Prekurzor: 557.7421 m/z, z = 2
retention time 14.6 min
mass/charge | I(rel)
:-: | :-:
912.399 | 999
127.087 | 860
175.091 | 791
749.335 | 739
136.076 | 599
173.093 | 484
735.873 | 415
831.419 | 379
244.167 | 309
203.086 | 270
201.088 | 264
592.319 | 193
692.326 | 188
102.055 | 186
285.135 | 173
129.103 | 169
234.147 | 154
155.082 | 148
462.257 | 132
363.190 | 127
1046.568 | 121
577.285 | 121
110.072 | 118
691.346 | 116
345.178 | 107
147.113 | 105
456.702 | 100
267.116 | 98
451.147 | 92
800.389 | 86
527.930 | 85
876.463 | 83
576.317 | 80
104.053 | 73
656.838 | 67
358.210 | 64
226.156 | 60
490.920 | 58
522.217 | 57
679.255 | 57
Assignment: AMYGDDVESK (high)
Mods: none
Molecular formula: C46H71N11O19S
Precursor mass error: +4.3 ppm
Cleavages seen: 7 of 9
Order not shown by the fragments: A1-M2, G4-D5
Annotated peaks:
imm E	102.06
imm M	104.05
y1-18	129.10
imm Y	136.08
y1	147.11
a2	175.09
b2	203.09
y2	234.15
y3-18	345.18
y3	363.19
int(YGDD)	451.15
y8^2	456.70
y4	462.26
y5	577.29
y7	749.34
y8	912.40
Likely co-fragmented peptide: AESAEHGLGKDAFNPK, charge 3, m/z 557.61; its peaks: b2 201.09, y2 244.17, y3 358.21, y5 576.32, y6 691.35, y8 876.46, y10 1046.57

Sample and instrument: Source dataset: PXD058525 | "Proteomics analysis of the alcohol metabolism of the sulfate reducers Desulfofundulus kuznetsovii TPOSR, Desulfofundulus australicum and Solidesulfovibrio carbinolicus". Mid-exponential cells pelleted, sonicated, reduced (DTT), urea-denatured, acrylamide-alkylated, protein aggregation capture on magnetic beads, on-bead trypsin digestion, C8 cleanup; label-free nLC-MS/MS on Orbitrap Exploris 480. Recorded for this sample: material: cells; genotype: wild type; treatment: electron donor: methanol; dose: 20 mM; medium: sulfate basal medium with cobalt and vitamin B12; time: mid-exponential phase. Enzyme: trypsin. Acquisition: HCD on Orbitrap Exploris 480.